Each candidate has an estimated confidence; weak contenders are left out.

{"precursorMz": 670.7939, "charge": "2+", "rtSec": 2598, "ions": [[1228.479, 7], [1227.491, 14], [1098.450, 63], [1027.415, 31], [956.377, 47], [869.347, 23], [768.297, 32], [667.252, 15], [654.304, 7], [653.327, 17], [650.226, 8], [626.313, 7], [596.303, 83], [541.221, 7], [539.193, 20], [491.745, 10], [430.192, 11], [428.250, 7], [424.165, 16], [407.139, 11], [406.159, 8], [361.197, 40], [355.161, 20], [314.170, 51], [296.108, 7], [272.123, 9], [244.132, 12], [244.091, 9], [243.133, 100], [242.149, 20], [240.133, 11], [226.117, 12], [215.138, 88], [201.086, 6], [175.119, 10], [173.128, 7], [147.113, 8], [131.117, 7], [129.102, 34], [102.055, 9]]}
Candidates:
1. IEAASTTQDQC(mmts)K	99%
Elemental formula: C52H89N15O22S2
Precursor error: -1.2 ppm
Explained intensity: 68%
Bond coverage: 11 of 11
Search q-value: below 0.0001
Protein: DNA-directed RNA polymerases I, II, and III subunit RPABC3 (RPB8, P20436)
Organism: Saccharomyces cerevisiae
Stretches of unproven order: none
Fragment annotation:
  102.055 immonium E
  129.102 y1-H2O
  147.113 y1
  201.086 internal-EA
  215.138 a2
  243.133 b2
  244.091 internal-QD
  272.123 internal-EAA
  296.108 y2
  314.170 b3
  406.159 y3-H2O
  407.139 y3-NH3
  424.165 y3
  539.193 y4
  541.221 y10-NH3(2+)
  650.226 y5-NH3
  667.252 y5
  768.297 y6
  869.347 y7
  956.377 y8
  1027.415 y9
  1098.450 y10
  1227.491 y11

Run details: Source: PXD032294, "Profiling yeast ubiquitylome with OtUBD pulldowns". In terms of species, the sample is from Saccharomyces cerevisiae. Digestion was done with trypsin. Instrument: Q Exactive.